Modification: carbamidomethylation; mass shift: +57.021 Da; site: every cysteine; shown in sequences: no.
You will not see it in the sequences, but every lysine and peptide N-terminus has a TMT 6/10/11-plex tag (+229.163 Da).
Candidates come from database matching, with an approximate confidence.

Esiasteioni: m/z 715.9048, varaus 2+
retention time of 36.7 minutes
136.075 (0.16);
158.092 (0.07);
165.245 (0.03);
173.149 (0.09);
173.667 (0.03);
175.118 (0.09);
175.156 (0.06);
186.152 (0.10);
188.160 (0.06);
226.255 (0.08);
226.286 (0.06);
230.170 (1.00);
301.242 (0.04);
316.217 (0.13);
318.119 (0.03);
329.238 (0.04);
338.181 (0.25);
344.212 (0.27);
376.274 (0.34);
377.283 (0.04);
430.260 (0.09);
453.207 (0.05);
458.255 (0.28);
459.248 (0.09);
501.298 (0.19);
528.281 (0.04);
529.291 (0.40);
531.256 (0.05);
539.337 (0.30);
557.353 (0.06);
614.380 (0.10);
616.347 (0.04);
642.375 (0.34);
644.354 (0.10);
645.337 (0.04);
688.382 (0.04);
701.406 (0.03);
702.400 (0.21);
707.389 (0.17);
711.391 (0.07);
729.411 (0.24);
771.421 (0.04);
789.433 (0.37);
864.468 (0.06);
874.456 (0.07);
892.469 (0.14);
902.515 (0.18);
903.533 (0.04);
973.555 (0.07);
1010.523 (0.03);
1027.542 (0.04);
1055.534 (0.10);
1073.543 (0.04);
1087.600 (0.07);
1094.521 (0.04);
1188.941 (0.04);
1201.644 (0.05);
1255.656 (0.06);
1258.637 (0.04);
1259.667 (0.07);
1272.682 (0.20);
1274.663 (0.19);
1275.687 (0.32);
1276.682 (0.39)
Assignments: 376.274 y1+ | 539.337 y2+ | 702.400 y3+ | 789.433 y4+ | 902.515 y5+ | 973.555 y6+ | 1087.600 y7+ | 344.212 b1+ | 458.255 b2+ | 529.291 b3+ | 642.375 b4+ | 729.411 b5+ | 892.469 b6+ | 1055.534 b7+ | 771.421 y4-H2O+ | 711.391 b5-H2O+ | 874.456 b6-H2O+ | 316.217 a1+ | 430.260 a2+ | 501.298 a3+ | 614.380 a4+ | 1027.542 a7+ | 707.389 prec-NH3++ | 136.075 immonium Y | 230.170 intact tag
Peptide call: NNALSYYK, 0.99
Mods: only the fixed ones
Elemental formula: C60[13C]8H105N13[15N]2O18
Monoisotopic mass: 1429.7971 Da
Precursor mass error: -1.4 ppm
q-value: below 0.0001
Species: Homo sapiens

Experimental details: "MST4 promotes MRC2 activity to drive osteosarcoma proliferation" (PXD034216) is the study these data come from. Species: Homo sapiens. Conditions of this sample: strain: SaOS-2; material: osteosarcoma cells; tmt mix: MST4 overexpression and empty vector control, three replicates each. The enzyme used for digestion was trypsin. The instrument in this experiment was Orbitrap Fusion; ions were fragmented by HCD.